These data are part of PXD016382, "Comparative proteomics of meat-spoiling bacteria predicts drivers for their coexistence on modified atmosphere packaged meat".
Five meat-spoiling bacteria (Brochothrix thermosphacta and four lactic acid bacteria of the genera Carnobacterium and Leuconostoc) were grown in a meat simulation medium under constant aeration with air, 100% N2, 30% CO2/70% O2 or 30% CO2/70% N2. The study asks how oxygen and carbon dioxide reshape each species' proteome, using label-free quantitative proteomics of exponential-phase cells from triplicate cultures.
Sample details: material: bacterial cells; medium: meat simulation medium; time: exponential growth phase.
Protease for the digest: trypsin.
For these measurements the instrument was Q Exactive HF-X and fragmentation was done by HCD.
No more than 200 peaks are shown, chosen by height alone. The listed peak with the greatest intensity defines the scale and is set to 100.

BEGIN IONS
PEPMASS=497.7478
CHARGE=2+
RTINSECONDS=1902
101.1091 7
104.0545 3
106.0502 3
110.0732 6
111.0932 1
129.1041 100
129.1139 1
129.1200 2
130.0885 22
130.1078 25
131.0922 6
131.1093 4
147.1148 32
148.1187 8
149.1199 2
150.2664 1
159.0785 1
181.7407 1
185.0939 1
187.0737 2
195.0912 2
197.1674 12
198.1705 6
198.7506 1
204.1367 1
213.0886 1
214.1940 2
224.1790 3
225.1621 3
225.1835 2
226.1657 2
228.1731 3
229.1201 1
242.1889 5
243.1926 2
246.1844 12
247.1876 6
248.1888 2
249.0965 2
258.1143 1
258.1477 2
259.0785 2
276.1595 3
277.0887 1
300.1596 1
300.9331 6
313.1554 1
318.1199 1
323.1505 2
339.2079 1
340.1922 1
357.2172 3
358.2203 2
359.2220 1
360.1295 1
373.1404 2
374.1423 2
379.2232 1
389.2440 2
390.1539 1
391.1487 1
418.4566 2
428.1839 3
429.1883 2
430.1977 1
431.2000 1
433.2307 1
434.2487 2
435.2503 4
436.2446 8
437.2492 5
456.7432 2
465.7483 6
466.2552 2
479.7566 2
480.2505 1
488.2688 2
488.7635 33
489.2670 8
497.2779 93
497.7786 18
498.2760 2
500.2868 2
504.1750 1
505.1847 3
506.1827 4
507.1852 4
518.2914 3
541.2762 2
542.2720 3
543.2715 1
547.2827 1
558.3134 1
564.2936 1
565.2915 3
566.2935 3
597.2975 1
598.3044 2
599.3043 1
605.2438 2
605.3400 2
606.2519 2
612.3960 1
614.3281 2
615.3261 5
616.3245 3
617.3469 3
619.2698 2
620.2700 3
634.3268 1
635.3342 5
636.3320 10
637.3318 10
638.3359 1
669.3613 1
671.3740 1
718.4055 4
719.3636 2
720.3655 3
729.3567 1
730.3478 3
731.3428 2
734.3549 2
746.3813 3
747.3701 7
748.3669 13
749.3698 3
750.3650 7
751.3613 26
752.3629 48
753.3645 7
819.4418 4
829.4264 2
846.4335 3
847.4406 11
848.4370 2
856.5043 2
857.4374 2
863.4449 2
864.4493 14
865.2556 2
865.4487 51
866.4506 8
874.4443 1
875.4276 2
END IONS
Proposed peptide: M(+15.99)ETVELEK, 0.90
Mods: oxidation on M1 | Calculated monoisotopic mass: 993.4689 Da | Error: +12.2 ppm | Explained intensity: 26% | Protein: Transcription termination/antitermination protein NusG (nusG, A0AAW8RAJ9) | Protein positions: 1-8 | Protein's organism: Carnobacterium divergens | Measured neutral mass: 993.481 Da
Explained peaks: imm. K = 101.1091 | imm. M = 104.0545 | y1-H2O = 129.1041 | y1-NH3 = 130.0885 | y1-NH3 13C = 131.0922 | y1 = 147.1148 | y1 13C = 148.1187 | y1 13C2 = 149.1199 | b2-CH4SO = 213.0886 | a2 = 249.0965 | y2-H2O = 258.1477 | b2-H2O = 259.0785 | y2 = 276.1595 | b2 = 277.0887 | b3-H2O = 360.1295 | y3 = 389.2440 | prec-CH4SO²⁺ = 465.7483 | y4 = 518.2914 | y6 = 718.4055 | y7 = 847.4406 | y7 13C = 848.4370